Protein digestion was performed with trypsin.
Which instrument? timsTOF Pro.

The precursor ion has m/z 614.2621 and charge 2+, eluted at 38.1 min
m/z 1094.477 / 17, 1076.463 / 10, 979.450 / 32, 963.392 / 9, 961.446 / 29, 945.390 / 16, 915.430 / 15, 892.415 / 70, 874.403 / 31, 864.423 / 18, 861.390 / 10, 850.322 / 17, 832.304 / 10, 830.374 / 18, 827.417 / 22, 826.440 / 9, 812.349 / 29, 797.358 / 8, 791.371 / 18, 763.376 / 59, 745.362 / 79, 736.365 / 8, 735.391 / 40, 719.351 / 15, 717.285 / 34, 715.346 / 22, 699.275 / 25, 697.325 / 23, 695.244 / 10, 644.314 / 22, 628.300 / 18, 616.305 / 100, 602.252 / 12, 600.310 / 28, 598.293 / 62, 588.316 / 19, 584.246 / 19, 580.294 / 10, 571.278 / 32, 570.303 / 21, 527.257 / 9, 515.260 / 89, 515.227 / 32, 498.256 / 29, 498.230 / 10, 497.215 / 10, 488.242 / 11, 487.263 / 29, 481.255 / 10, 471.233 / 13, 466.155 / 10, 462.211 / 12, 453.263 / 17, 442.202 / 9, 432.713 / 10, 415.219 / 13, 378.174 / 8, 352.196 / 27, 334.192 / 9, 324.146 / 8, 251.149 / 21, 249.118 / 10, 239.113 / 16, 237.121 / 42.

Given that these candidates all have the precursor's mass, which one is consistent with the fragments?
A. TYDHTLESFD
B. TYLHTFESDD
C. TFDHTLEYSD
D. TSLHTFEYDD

B

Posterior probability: 99%
Matched peaks:
a2 237.12
int. HT 239.11
int. LH 251.15
int. LHT 352.20
a4 487.26
int. HTFE 515.23
b4 515.26
a5 588.32
b5-H2O 598.29
b5 616.31
y6-H2O 695.24
b6-H2O 745.36
b6 763.38
y7-H2O 832.30
y7 850.32
a7 864.42
b7-H2O 874.40
b7 892.42
y8-H2O 945.39
b8-H2O 961.45
b8 979.45
b9-H2O 1076.46
b9 1094.48